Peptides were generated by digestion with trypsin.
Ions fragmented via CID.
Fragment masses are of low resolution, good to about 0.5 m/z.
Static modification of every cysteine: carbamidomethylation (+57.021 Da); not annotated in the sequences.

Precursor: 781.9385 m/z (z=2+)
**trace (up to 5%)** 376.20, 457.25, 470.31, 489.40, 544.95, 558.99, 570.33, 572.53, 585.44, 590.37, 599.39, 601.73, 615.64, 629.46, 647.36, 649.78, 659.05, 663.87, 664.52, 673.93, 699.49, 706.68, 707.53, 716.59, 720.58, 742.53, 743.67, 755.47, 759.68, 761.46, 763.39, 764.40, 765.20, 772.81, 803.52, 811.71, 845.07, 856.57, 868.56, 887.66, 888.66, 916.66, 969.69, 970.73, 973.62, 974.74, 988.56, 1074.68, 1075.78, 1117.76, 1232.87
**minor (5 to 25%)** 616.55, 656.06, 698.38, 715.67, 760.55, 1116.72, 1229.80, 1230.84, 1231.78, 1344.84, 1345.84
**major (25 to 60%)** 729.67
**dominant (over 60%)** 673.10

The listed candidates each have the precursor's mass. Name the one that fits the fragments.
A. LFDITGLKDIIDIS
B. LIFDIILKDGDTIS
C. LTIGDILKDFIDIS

A
The matched b and y ions number 17 for A, 6 for B and 8 for C.

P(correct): 99%
What each peak is: 376.20 b3; 590.37 b5; 647.36 b6; 673.10 b12^2; 729.67 b13^2; 742.53 b7-H2O; 760.55 b7; 761.46 b7 iso1; 803.52 y7; 916.66 y8; 973.62 y9; 974.74 y9 iso1; 1074.68 y10; 1116.72 b10; 1117.76 b10 iso1; 1229.80 b11; 1230.84 b11 iso1; 1344.84 b12; 1345.84 b12 iso1